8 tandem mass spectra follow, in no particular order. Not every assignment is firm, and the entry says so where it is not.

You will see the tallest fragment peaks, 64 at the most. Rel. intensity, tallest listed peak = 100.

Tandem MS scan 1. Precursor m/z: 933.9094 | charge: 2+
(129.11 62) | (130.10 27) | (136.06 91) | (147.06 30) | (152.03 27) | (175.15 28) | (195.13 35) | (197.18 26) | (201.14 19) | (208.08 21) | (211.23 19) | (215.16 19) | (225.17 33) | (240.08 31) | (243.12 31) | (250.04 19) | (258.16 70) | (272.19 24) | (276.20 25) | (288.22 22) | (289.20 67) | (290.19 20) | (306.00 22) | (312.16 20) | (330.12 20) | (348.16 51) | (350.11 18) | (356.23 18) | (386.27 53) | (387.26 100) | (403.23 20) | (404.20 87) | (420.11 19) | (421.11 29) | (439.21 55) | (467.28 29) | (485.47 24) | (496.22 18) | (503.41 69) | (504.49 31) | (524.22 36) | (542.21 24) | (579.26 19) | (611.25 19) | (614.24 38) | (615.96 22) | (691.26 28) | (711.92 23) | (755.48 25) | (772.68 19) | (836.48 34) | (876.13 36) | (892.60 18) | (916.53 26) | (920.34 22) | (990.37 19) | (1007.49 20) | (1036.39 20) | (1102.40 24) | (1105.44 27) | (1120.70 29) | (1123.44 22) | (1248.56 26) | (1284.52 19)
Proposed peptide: LESHGSS(ph)EESLQVQEK (tentative) or LESHGS(ph)SEESLQVQEK (speculative) or LESHGSSEES(ph)LQVQEK (speculative)
The fragments leave the site open.
Protein match: Versican core protein (Vcan, Q62059)
Measured neutral mass: 1865.804 Da
Peak labels, taking the likeliest candidate:
(129.11 62) y1-H2O+ | (130.10 27) ? | (136.06 91) ? | (147.06 30) y1+ | (152.03 27) ? | (175.15 28) ? | (195.13 35) ? | (197.18 26) ? | (201.14 19) ? | (208.08 21) ? | (211.23 19) ? | (215.16 19) a2+ | (225.17 33) b2-H2O+ | (240.08 31) ? | (243.12 31) b2+ | (250.04 19) ? | (258.16 70) y2-H2O+ | (272.19 24) ? | (276.20 25) y2+ | (288.22 22) ? | (289.20 67) ? | (290.19 20) ? | (306.00 22) ? | (312.16 20) b3-H2O+ | (330.12 20) b3+ | (348.16 51) ? | (350.11 18) ? | (356.23 18) ? | (386.27 53) ? | (387.26 100) ? | (403.23 20) ? | (404.20 87) y3+ | (420.11 19) ? | (421.11 29) ? | (439.21 55) a4+ | (467.28 29) b4+ | (485.47 24) ? | (496.22 18) a5+ | (503.41 69) y4+ | (504.49 31) y4+ isotope | (524.22 36) b5+ | (542.21 24) ? | (579.26 19) ? | (611.25 19) b6+ | (614.24 38) ? | (615.96 22) ? | (691.26 28) ? | (711.92 23) ? | (755.48 25) ? | (772.68 19) ? | (836.48 34) ? | (876.13 36) ? | (892.60 18) ? | (916.53 26) ? | (920.34 22) ? | (990.37 19) ? | (1007.49 20) ? | (1036.39 20) b9+ | (1102.40 24) ? | (1105.44 27) b10-H2O+ | (1120.70 29) ? | (1123.44 22) b10+ | (1248.56 26) ? | (1284.52 19) ?

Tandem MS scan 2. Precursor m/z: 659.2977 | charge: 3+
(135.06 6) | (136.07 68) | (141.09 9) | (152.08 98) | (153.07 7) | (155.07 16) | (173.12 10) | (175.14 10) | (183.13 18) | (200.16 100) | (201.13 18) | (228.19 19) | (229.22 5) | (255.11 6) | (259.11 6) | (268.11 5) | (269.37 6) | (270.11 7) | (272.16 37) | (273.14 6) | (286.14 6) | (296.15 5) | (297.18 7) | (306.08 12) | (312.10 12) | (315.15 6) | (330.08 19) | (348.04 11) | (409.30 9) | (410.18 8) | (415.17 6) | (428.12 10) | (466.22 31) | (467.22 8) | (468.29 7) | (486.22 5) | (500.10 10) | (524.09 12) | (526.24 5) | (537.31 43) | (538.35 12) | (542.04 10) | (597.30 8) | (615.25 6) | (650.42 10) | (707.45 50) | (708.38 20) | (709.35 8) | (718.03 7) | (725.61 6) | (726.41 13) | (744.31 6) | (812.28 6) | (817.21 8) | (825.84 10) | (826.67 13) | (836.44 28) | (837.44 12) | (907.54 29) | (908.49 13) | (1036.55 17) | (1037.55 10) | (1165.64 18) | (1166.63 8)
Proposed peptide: NISLS(ph)SEEEAEGLAGHPR (tentative) or NISLSS(ph)EEEAEGLAGHPR (speculative)
The fragments leave the site open.
Protein match: Rab-like protein 6 (Rabl6, Q5U3K5)
Measured neutral mass: 1974.871 Da
Peak labels, taking the likeliest candidate:
(135.06 6) ? | (136.07 68) ? | (141.09 9) ? | (152.08 98) ? | (153.07 7) ? | (155.07 16) ? | (173.12 10) ? | (175.14 10) y1+ | (183.13 18) ? | (200.16 100) a2+ | (201.13 18) ? | (228.19 19) b2+ | (229.22 5) ? | (255.11 6) y2-NH3+ | (259.11 6) ? | (268.11 5) ? | (269.37 6) y5++ | (270.11 7) ? | (272.16 37) y2+ | (273.14 6) ? | (286.14 6) ? | (296.15 5) ? | (297.18 7) b3-H2O+ | (306.08 12) ? | (312.10 12) ? | (315.15 6) b3+ | (330.08 19) ? | (348.04 11) ? | (409.30 9) y3+ | (410.18 8) ? | (415.17 6) ? | (428.12 10) ? | (466.22 31) y4+ | (467.22 8) y4+ isotope | (468.29 7) ? | (486.22 5) b9-H3PO4++ | (500.10 10) ? | (524.09 12) ? | (526.24 5) b9-H2O++ | (537.31 43) y5+ | (538.35 12) y5+ isotope | (542.04 10) ? | (597.30 8) ? | (615.25 6) ? | (650.42 10) y6+ | (707.45 50) y7+ | (708.38 20) y7+ isotope | (709.35 8) ? | (718.03 7) ? | (725.61 6) ? | (726.41 13) ? | (744.31 6) ? | (812.28 6) ? | (817.21 8) ? | (825.84 10) y16-H3PO4++ | (826.67 13) ? | (836.44 28) y8+ | (837.44 12) y8+ isotope | (907.54 29) y9+ | (908.49 13) y9+ isotope | (1036.55 17) y10+ | (1037.55 10) y10+ isotope | (1165.64 18) y11+ | (1166.63 8) y11+ isotope

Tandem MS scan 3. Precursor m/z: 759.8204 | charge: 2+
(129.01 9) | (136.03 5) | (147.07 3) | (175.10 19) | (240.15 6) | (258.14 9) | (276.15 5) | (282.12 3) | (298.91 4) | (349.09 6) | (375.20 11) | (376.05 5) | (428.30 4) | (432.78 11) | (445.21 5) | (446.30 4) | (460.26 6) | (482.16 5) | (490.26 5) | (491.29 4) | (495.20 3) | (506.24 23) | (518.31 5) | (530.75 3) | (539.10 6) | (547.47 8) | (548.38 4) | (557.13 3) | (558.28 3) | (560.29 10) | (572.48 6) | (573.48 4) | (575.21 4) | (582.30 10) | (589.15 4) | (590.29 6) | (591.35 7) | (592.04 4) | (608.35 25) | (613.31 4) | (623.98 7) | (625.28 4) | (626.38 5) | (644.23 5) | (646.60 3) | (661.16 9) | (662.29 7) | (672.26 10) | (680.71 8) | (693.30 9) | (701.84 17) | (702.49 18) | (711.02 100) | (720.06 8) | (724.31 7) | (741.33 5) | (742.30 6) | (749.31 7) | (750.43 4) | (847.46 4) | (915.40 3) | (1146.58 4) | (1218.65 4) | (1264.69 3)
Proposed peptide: KES(ph)DDDSRPPHR (firm)
Mods: phosphorylation on S3
Error: +0.2 ppm
Bond coverage: 6 of 11
Protein match: Microtubule cross-linking factor 3 (Mtcl3, Q6NZL0)
Measured neutral mass: 1517.626 Da
Order taken from the database: K1-E2, S3-D4, S7-R8, P9-H11
Peak labels:
(129.01 9) ? | (136.03 5) ? | (147.07 3) ? | (175.10 19) y1+ | (240.15 6) b2-H2O+ | (258.14 9) b2+ | (276.15 5) ? | (282.12 3) ? | (298.91 4) ? | (349.09 6) ? | (375.20 11) y6++ | (376.05 5) ? | (428.30 4) ? | (432.78 11) y7++ | (445.21 5) ? | (446.30 4) ? | (460.26 6) ? | (482.16 5) ? | (490.26 5) y8++ | (491.29 4) ? | (495.20 3) ? | (506.24 23) y4+ | (518.31 5) ? | (530.75 3) ? | (539.10 6) ? | (547.47 8) ? | (548.38 4) ? | (557.13 3) b5-H3PO4+ | (558.28 3) ? | (560.29 10) ? | (572.48 6) ? | (573.48 4) ? | (575.21 4) ? | (582.30 10) y10-H3PO4++ | (589.15 4) ? | (590.29 6) ? | (591.35 7) ? | (592.04 4) ? | (608.35 25) ? | (613.31 4) ? | (623.98 7) ? | (625.28 4) ? | (626.38 5) ? | (644.23 5) ? | (646.60 3) ? | (661.16 9) ? | (662.29 7) ? | (672.26 10) b6-H3PO4+ | (680.71 8) ? | (693.30 9) ? | (701.84 17) ? | (702.49 18) ? | (711.02 100) precursor-H3PO4++ | (720.06 8) ? | (724.31 7) ? | (741.33 5) ? | (742.30 6) ? | (749.31 7) y6+ | (750.43 4) y6+ isotope | (847.46 4) y7-NH3+ | (915.40 3) b8-H3PO4+ | (1146.58 4) ? | (1218.65 4) ? | (1264.69 3) ?

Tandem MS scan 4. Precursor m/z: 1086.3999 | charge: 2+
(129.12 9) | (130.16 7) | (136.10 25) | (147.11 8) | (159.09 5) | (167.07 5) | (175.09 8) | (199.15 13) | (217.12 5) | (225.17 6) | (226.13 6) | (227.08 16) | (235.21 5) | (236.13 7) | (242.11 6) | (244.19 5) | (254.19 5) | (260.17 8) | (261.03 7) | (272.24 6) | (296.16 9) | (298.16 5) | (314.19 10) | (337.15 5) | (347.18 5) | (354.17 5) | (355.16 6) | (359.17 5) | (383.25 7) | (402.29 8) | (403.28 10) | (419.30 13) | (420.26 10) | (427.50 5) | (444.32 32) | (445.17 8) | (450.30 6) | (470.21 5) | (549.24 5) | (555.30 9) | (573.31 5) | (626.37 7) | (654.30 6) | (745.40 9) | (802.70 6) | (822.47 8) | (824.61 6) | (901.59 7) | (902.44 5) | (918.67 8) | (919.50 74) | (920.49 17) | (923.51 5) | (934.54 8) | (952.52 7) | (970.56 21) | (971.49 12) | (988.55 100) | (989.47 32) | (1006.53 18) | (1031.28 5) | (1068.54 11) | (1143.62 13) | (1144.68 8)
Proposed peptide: ESSS(ph)PESFGT(ph)EEGDEPSLK (tentative) or ESSS(ph)PES(ph)FGTEEGDEPSLK (speculative) or ESS(ph)SPESFGT(ph)EEGDEPSLK (speculative) or ESSSPES(ph)FGT(ph)EEGDEPSLK (speculative)
The fragments leave the site open.
Protein match: E3 ubiquitin-protein ligase MGRN1 (Mgrn1, Q9D074)
Measured neutral mass: 2170.785 Da
Peak labels, taking the likeliest candidate:
(129.12 9) y1-H2O+ | (130.16 7) ? | (136.10 25) ? | (147.11 8) y1+ | (159.09 5) ? | (167.07 5) ? | (175.09 8) ? | (199.15 13) b2-H2O+ | (217.12 5) b2+ | (225.17 6) ? | (226.13 6) ? | (227.08 16) ? | (235.21 5) ? | (236.13 7) ? | (242.11 6) ? | (244.19 5) ? | (254.19 5) ? | (260.17 8) y2+ | (261.03 7) ? | (272.24 6) ? | (296.16 9) ? | (298.16 5) ? | (314.19 10) ? | (337.15 5) ? | (347.18 5) y3+ | (354.17 5) ? | (355.16 6) ? | (359.17 5) ? | (383.25 7) ? | (402.29 8) ? | (403.28 10) ? | (419.30 13) ? | (420.26 10) ? | (427.50 5) ? | (444.32 32) y4+ | (445.17 8) y4+ isotope | (450.30 6) ? | (470.21 5) b5-H3PO4+ | (549.24 5) ? | (555.30 9) y5-H2O+ | (573.31 5) y5+ | (626.37 7) ? | (654.30 6) ? | (745.40 9) y7+ | (802.70 6) ? | (822.47 8) ? | (824.61 6) ? | (901.59 7) ? | (902.44 5) ? | (918.67 8) ? | (919.50 74) ? | (920.49 17) ? | (923.51 5) ? | (934.54 8) ? | (952.52 7) ? | (970.56 21) ? | (971.49 12) ? | (988.55 100) b9+ | (989.47 32) b9+ isotope | (1006.53 18) ? | (1031.28 5) ? | (1068.54 11) ? | (1143.62 13) y11-H3PO4+ | (1144.68 8) y11-H3PO4+ isotope

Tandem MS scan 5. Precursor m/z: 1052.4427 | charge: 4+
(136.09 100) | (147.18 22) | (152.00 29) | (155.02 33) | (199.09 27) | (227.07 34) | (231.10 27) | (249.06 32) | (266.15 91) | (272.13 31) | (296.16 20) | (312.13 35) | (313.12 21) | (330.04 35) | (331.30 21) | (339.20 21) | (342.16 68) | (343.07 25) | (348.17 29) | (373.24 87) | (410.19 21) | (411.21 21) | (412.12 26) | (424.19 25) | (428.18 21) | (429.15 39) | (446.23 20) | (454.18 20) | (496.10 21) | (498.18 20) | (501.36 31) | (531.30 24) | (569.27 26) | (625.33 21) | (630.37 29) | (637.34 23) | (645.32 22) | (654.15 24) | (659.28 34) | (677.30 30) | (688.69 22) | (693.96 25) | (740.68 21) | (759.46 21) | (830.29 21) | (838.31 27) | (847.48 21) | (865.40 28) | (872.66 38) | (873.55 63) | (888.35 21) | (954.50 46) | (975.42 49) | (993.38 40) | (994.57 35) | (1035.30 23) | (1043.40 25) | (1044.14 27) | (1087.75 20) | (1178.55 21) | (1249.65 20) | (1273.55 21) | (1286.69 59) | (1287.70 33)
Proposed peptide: not identified
Measured neutral mass: 4205.742 Da

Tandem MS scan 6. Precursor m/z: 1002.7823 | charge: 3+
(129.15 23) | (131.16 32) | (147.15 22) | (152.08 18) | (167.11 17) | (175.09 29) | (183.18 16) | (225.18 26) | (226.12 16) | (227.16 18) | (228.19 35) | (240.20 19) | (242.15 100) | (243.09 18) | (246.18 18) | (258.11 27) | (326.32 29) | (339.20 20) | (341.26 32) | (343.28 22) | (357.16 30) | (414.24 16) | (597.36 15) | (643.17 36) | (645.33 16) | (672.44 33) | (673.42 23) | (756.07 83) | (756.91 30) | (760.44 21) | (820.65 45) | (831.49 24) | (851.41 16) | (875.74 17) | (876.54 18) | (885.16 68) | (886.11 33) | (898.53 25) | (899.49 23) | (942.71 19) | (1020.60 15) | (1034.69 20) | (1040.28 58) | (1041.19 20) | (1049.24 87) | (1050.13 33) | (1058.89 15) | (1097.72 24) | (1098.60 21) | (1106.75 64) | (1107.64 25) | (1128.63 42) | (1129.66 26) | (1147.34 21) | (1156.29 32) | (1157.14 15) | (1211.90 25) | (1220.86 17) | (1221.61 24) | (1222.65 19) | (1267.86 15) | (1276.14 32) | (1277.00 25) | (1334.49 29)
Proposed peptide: IQVQEVDGSS(ph)DEEPERPAEASATSAPAR (tentative) or IQVQEVDGS(ph)SDEEPERPAEASATSAPAR (tentative)
The fragments leave the site open.
Protein match: Sperm-associated antigen 1 (Spag1, Q80ZX8)
Measured neutral mass: 3005.325 Da
Peak labels, taking the likeliest candidate:
(129.15 23) ? | (131.16 32) ? | (147.15 22) ? | (152.08 18) ? | (167.11 17) ? | (175.09 29) y1+ | (183.18 16) ? | (225.18 26) b2-NH3+ | (226.12 16) ? | (227.16 18) ? | (228.19 35) y2-H2O+ | (240.20 19) ? | (242.15 100) b2+ | (243.09 18) ? | (246.18 18) y2+ | (258.11 27) ? | (326.32 29) ? | (339.20 20) ? | (341.26 32) b3+ | (343.28 22) y3+ | (357.16 30) ? | (414.24 16) y4+ | (597.36 15) ? | (643.17 36) y13++ | (645.33 16) ? | (672.44 33) ? | (673.42 23) ? | (756.07 83) y15++ | (756.91 30) ? | (760.44 21) y8+ | (820.65 45) y16++ | (831.49 24) y9+ | (851.41 16) b8-H2O+ | (875.74 17) ? | (876.54 18) ? | (885.16 68) y17++ | (886.11 33) ? | (898.53 25) ? | (899.49 23) ? | (942.71 19) y18++ | (1020.60 15) y20-H3PO4++ | (1034.69 20) ? | (1040.28 58) ? | (1041.19 20) ? | (1049.24 87) y21-H3PO4++ | (1050.13 33) ? | (1058.89 15) ? | (1097.72 24) ? | (1098.60 21) ? | (1106.75 64) y22-H3PO4++ | (1107.64 25) ? | (1128.63 42) y12+ | (1129.66 26) y12+ isotope | (1147.34 21) ? | (1156.29 32) ? | (1157.14 15) ? | (1211.90 25) ? | (1220.86 17) y24-H3PO4++ | (1221.61 24) ? | (1222.65 19) ? | (1267.86 15) ? | (1276.14 32) ? | (1277.00 25) ? | (1334.49 29) ?

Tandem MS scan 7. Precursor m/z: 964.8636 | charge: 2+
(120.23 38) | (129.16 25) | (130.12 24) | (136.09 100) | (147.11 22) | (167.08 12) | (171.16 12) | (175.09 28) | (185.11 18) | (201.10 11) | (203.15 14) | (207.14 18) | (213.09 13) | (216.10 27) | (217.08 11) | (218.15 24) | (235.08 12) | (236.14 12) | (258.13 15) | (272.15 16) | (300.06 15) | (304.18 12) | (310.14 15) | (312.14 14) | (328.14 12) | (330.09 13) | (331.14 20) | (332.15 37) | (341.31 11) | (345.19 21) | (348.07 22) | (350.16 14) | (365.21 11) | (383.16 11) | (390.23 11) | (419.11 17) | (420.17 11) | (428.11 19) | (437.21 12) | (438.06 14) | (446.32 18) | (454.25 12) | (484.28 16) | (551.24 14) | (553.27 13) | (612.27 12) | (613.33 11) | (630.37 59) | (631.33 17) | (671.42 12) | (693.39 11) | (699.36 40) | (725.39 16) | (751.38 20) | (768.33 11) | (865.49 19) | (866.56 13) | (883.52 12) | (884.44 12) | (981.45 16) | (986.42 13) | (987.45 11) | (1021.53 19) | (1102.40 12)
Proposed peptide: DSFSQESS(ph)PSS(ph)PSDLAK (tentative) or DSFSQES(ph)SPSS(ph)PSDLAK (speculative) or DSFSQESS(ph)PS(ph)SPSDLAK (speculative)
The fragments leave the site open.
Protein match: Protein piccolo (Pclo, Q9QYX7)
Measured neutral mass: 1927.713 Da
Peak labels, taking the likeliest candidate:
(120.23 38) Imm-F | (129.16 25) y1-H2O+ | (130.12 24) ? | (136.09 100) ? | (147.11 22) y1+ | (167.08 12) ? | (171.16 12) ? | (175.09 28) a2+ | (185.11 18) b2-H2O+ | (201.10 11) y2-NH3+ | (203.15 14) b2+ | (207.14 18) ? | (213.09 13) ? | (216.10 27) ? | (217.08 11) ? | (218.15 24) y2+ | (235.08 12) ? | (236.14 12) ? | (258.13 15) ? | (272.15 16) ? | (300.06 15) ? | (304.18 12) ? | (310.14 15) ? | (312.14 14) ? | (328.14 12) ? | (330.09 13) ? | (331.14 20) y3+ | (332.15 37) b3-H2O+ | (341.31 11) ? | (345.19 21) ? | (348.07 22) ? | (350.16 14) b3+ | (365.21 11) ? | (383.16 11) ? | (390.23 11) ? | (419.11 17) b4-H2O+ | (420.17 11) ? | (428.11 19) ? | (437.21 12) b4+ | (438.06 14) ? | (446.32 18) y4+ | (454.25 12) ? | (484.28 16) ? | (551.24 14) ? | (553.27 13) ? | (612.27 12) ? | (613.33 11) ? | (630.37 59) y6+ | (631.33 17) y6+ isotope | (671.42 12) ? | (693.39 11) ? | (699.36 40) y7-H3PO4+ | (725.39 16) ? | (751.38 20) ? | (768.33 11) ? | (865.49 19) ? | (866.56 13) ? | (883.52 12) y9-H3PO4+ | (884.44 12) y8+ | (981.45 16) y9+ | (986.42 13) ? | (987.45 11) ? | (1021.53 19) ? | (1102.40 12) ?

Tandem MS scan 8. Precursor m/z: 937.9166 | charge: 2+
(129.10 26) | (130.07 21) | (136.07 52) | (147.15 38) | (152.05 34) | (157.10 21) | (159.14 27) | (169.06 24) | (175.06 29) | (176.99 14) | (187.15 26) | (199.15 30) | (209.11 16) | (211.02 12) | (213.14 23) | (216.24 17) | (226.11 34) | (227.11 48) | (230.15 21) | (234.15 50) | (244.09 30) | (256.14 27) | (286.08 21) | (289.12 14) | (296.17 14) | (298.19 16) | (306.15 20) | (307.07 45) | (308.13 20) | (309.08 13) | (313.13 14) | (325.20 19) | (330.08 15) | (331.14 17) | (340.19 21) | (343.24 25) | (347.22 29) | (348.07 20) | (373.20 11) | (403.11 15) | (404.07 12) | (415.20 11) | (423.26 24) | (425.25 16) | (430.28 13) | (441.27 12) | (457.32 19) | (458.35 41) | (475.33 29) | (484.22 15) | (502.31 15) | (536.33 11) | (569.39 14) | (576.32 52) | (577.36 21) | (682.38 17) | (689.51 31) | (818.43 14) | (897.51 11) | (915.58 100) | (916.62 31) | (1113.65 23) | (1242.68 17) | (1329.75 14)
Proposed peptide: VSSSSSES(ph)EPELTQLSK (tentative) or VSS(ph)SSSESEPELTQLSK (speculative) or VSSSSS(ph)ESEPELTQLSK (speculative) or VSSS(ph)SSESEPELTQLSK (speculative)
The fragments leave the site open.
Protein match: Ankyrin-2 (Ank2, Q8C8R3)
Measured neutral mass: 1873.819 Da
Peak labels, taking the likeliest candidate:
(129.10 26) y1-H2O+ | (130.07 21) ? | (136.07 52) ? | (147.15 38) y1+ | (152.05 34) ? | (157.10 21) ? | (159.14 27) a2+ | (169.06 24) b2-H2O+ | (175.06 29) ? | (176.99 14) ? | (187.15 26) b2+ | (199.15 30) ? | (209.11 16) ? | (211.02 12) ? | (213.14 23) ? | (216.24 17) ? | (226.11 34) ? | (227.11 48) ? | (230.15 21) ? | (234.15 50) y2+ | (244.09 30) ? | (256.14 27) b3-H2O+ | (286.08 21) ? | (289.12 14) ? | (296.17 14) ? | (298.19 16) ? | (306.15 20) ? | (307.07 45) ? | (308.13 20) ? | (309.08 13) ? | (313.13 14) ? | (325.20 19) ? | (330.08 15) ? | (331.14 17) ? | (340.19 21) ? | (343.24 25) b4-H2O+ | (347.22 29) y3+ | (348.07 20) ? | (373.20 11) ? | (403.11 15) ? | (404.07 12) ? | (415.20 11) ? | (423.26 24) ? | (425.25 16) ? | (430.28 13) b5-H2O+ | (441.27 12) ? | (457.32 19) y4-H2O+ | (458.35 41) y8++ | (475.33 29) y4+ | (484.22 15) ? | (502.31 15) ? | (536.33 11) ? | (569.39 14) ? | (576.32 52) y5+ | (577.36 21) y5+ isotope | (682.38 17) ? | (689.51 31) y6+ | (818.43 14) y7+ | (897.51 11) y8-H2O+ | (915.58 100) y8+ | (916.62 31) y8+ isotope | (1113.65 23) y10-H3PO4+ | (1242.68 17) y11-H3PO4+ | (1329.75 14) y12-H3PO4+

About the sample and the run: The material is from Mus musculus. The data come from Orbitrap Fusion Lumos. Fragment masses are of low resolution, good to about 0.5 m/z.